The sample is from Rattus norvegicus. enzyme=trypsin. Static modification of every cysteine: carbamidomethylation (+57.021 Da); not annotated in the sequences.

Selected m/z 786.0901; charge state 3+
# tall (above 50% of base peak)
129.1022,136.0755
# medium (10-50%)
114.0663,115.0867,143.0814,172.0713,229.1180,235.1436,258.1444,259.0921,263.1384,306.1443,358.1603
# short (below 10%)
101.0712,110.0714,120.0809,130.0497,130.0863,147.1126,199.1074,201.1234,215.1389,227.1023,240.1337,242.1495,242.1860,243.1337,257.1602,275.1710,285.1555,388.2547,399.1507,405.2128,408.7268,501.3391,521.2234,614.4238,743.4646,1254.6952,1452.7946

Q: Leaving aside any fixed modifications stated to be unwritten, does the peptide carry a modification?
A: Yes; carbamylation on the N-terminus.

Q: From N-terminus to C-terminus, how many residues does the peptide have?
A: Residues: 20.

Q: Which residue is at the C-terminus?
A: Lysine, K.

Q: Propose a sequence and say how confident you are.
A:
- (carb)-VYVEELKPTPEGDLEILLQK [very likely, 85%]

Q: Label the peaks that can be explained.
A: {"y1": 147.11, "y2": 275.17, "y3": 388.25, "y4": 501.34, "y5": 614.42, "y6": 743.46, "y11": 1254.70, "y13": 1452.79, "b1": 143.08, "b2": 306.14, "b3": 405.21, "y1-H2O": 129.10, "y1-NH3": 130.09, "y2-H2O": 257.16, "y2-NH3": 258.14, "a1": 115.09, "int. PT": 199.11, "int. VE-CO": 201.12, "int. EL-CO": 215.14, "int. PE": 227.10, "int. VE": 229.12, "int. YV-CO": 235.14, "int. LQ": 242.15, "int. LK": 242.19, "int. EL": 243.13, "int. EE": 259.09, "int. YV": 263.14, "int. VEE": 358.16, "int. PEGD": 399.15, "int. YVEE": 521.22, "immonium Q": 101.07, "immonium Y": 136.08}

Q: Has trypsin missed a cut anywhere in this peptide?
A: No, none.

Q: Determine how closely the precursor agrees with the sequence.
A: Calculation gives m/z 786.0931, hence an error of -3.8 ppm.

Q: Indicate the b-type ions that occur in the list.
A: b1, b2 and b3.